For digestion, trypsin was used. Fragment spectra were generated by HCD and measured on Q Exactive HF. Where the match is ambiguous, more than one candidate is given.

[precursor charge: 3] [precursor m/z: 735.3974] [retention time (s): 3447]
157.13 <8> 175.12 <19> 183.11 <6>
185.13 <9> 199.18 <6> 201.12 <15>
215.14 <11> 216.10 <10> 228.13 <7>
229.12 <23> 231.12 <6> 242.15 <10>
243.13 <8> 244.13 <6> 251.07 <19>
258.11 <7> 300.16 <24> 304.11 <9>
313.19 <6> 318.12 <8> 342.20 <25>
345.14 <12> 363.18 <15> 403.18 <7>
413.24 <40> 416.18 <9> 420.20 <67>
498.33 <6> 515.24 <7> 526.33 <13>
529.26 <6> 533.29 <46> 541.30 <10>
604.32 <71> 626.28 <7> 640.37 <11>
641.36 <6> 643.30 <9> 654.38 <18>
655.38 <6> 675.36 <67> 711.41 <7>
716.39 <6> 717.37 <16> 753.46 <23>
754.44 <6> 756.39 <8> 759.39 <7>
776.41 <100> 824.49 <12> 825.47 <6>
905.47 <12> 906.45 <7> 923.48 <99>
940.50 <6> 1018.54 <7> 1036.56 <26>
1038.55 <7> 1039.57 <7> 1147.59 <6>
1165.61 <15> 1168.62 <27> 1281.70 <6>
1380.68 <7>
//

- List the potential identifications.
  IDLALQVASQELFTAAIGGMR
Confidence: secure, 99%
Not ruled out: none in contention

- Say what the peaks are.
  157.13 int LA-CO, 175.12 y1, 185.13 int LA, 201.12 a2, 215.14 int EL-CO, 216.10 int SQ, 228.13 int QV, 229.12 b2, 242.15 int LQ, 243.13 int EL, 244.13 int TAA, 258.11 int QE, 300.16 int DLA, 313.19 int ALQ, 342.20 b3, 345.14 int SQE, 363.18 y3, 403.18 y4-NH3, 413.24 b4, 416.18 int ASQE, 420.20 y4, 498.33 a5, 526.33 b5, 533.29 y5, 604.32 y6, 654.38 b6, 675.36 y7, 717.37 y14-H2O 2+, 753.46 b7, 759.39 y8-NH3, 776.41 y8, 824.49 b8, 905.47 y9-H2O, 906.45 y9-NH3, 923.48 y9, 1018.54 y10-H2O, 1036.56 y10, 1039.57 b10, 1147.59 y11-H2O, 1165.61 y11, 1168.62 b11, 1281.70 b12, 1380.68 y13

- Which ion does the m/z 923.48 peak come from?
  Identity of m/z 923.48: y9 - the last 9 residues (FTAAIGGMR), charge 1+.